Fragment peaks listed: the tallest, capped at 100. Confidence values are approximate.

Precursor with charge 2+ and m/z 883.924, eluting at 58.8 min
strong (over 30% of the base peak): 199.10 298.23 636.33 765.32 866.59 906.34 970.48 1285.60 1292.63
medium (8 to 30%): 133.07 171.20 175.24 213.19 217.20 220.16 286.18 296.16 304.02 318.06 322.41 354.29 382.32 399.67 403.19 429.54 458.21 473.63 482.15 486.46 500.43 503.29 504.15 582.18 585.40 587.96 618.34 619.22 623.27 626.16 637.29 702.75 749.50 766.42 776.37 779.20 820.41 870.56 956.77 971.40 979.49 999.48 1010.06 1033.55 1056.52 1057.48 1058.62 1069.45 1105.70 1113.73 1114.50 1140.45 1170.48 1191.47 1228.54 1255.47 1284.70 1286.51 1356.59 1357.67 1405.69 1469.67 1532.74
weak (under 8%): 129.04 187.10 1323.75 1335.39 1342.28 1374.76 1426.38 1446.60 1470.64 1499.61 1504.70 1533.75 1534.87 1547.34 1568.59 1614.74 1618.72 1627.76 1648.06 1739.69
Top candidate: VVVITDAVSGM[+15.9949]GSEC[+57.0215]AR (confidence 99%)
PTMs: oxidation on M11 and carbamidomethylation on C15; Theoretical neutral mass: 1765.8339 Da; Explained intensity: 23%; Bonds covered: 8 of 16; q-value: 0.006; Source protein: Dehydrogenase/reductase SDR family member 7C-A (dhrs7ca, A8E5C5); Protein positions: 39-55; Species: Danio rerio; Observed mass: 1765.833 Da
Explained peaks: 175.24 y_1; 970.48 y_9; 1069.45 y_10; 1140.45 y_11; 1255.47 y_12; 1356.59 y_13; 1469.67 y_14; 1568.59 y_15; 199.10 b_2; 298.23 b_3; 866.59 b_9-H2O; 1504.70 b_15-NH3; 171.20 a_2; 971.40 y_9 13C; 1357.67 y_13 13C; 1470.64 y_14 13C

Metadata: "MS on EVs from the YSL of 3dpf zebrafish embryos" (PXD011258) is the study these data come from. Sampled organism(s): Danio rerio. Sample conditions: material: extracellular vesicles. Digestion enzyme: trypsin. Mass spectrometer: LTQ Orbitrap. Fragmentation method: HCD. MS2 resolution: low (0.5 m/z tolerance).